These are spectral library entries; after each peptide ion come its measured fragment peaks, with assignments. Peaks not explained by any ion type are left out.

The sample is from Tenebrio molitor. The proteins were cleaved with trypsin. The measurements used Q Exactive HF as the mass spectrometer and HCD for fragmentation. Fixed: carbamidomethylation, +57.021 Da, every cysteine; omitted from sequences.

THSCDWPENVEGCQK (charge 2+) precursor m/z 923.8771
(239.113,100.0%) <b2>
(1060.476,77.6%) <y9>
(492.224,32.4%) <y4>
(787.285,27.1%) <b6>
(621.263,26.8%) <y5>
(1608.651,24.5%) <y13>
(129.103,23.3%) <y1-H2O>
(601.207,21.3%) <b5>
(1246.547,20.3%) <y10>
(326.147,18.8%) <b3>
(759.284,15.0%) <a6>
(873.360,11.3%) <y14++>
(769.275,11.1%) <b6-H2O>
(834.369,10.5%) <y7>
(583.195,10.2%) <b5-H2O>
(720.332,10.0%) <y6>
(211.119,9.2%) <a2>
(1521.605,8.2%) <y12>
(569.253,7.9%) <internal-PENVE>
(1226.491,7.9%) <b10>
(110.072,7.7%) <imm. H>
(147.113,7.6%) <y1>
(1042.466,7.3%) <y9-H2O>
(258.145,7.0%) <y2-NH3>
(1043.453,6.7%) <y9-NH3>
(221.102,6.2%) <b2-H2O>
(130.087,5.5%) <y1-NH3>
Match confidence: 99%

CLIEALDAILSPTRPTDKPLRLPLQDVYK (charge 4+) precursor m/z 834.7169
(246.127,100.0%) <a2>
(274.121,60.4%) <b2>
(735.445,41.1%) <y12++>
(387.205,21.7%) <b3>
(310.176,19.4%) <y2>
(136.076,17.6%) <imm. Y>
(983.880,17.4%) <y26+++>
(147.113,15.0%) <y1>
(129.102,14.5%) <y1-H2O>
(1021.575,14.3%) <y27+++>
(940.875,12.4%) <y25+++>
(841.491,11.5%) <y22+++ isotope>
(243.133,10.8%) <internal-IE>
(133.043,10.4%) <a1>
(314.171,9.9%) <internal-IEA>
(879.502,9.9%) <y23+++>
(1169.174,9.5%) <y20++>
(917.199,9.4%) <y24+++>
(183.113,9.1%) <internal-LS-H2O>
(409.245,8.0%) <y3>
(130.086,7.9%) <y1-NH3>
(300.156,7.0%) <internal-ALD>
(841.158,6.7%) <y22+++>
(1112.629,6.4%) <y19++>
(215.139,5.8%) <internal-IE-CO>
(359.212,4.7%) <a3>
(1318.746,4.7%) <y23++>
(516.248,4.6%) <b4>
(199.180,4.6%) <internal-LI-CO>
(157.133,3.9%) <internal-AL-CO>
(1225.711,3.9%) <y21++>
(211.144,3.8%) <internal-PL>
(587.286,3.7%) <b5>
(201.087,3.6%) <internal-EA>
(1069.109,3.5%) <y18++>
(371.190,3.5%) <internal-ALDA>
(227.175,3.4%) <internal-LI>
(1261.246,3.4%) <y22++>
(185.129,3.4%) <internal-AL>
(524.270,3.3%) <y4>
(1469.883,3.1%) <y12>
(201.124,3.1%) <internal-LS>
(779.785,2.8%) <y20+++>
(292.164,2.6%) <y2-H2O>
(862.469,2.5%) <y7>
(671.402,2.5%) <y11++>
Match confidence: 99%

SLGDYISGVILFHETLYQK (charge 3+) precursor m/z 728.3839
(173.128,100.0%) <a2>
(136.075,32.1%) <imm. Y>
(201.123,25.4%) <b2>
(336.118,15.1%) <internal-GDY>
(1065.537,12.0%) <y8>
(918.468,11.1%) <y7>
(258.144,10.5%) <b3>
(1178.617,9.1%) <y9>
(199.180,9.0%) <internal-IL-CO>
(1291.701,9.0%) <y10>
(767.915,8.6%) <y13++>
(129.102,7.5%) <y1-H2O>
(1534.826,7.4%) <y13>
(147.112,7.0%) <y1>
(244.129,7.0%) <internal-SGV>
(357.212,6.7%) <internal-ISGV>
(249.159,6.7%) <internal-YI-CO>
(227.175,5.9%) <internal-IL>
(438.233,5.5%) <y3>
(781.406,5.1%) <y6>
(120.081,5.0%) <imm. F>
(373.170,4.8%) <b4>
(652.364,4.5%) <y5>
(1447.794,3.9%) <y12>
(275.171,3.9%) <y2>
(421.207,3.8%) <y3-NH3>
(257.161,3.7%) <y2-H2O>
(646.354,3.7%) <y10++>
(240.133,3.4%) <b3-H2O>
(130.086,3.4%) <y1-NH3>
(992.524,3.3%) <y17++ isotope>
(536.232,3.1%) <b5>
(824.460,3.0%) <y14++>
(286.140,2.9%) <internal-LGD>
(518.222,2.9%) <b5-H2O>
(508.238,2.7%) <a5>
(724.398,2.7%) <y12++>
(251.102,2.6%) <internal-DY-CO>
(355.160,2.5%) <b4-H2O>
(279.096,2.5%) <internal-DY>
(449.201,2.4%) <internal-LGDY>
(589.814,2.4%) <y9++>
(110.071,2.4%) <imm. H>
(551.320,2.2%) <y4>
(277.153,1.9%) <internal-YI>
(992.024,1.7%) <y17++>
(292.129,1.7%) <internal-YQ>
(459.738,1.7%) <y7++>
(270.181,1.6%) <internal-GVI>
(364.186,1.6%) <internal-YIS>
(905.992,1.6%) <y15++>
(533.267,1.5%) <y8++>
Match confidence: 99%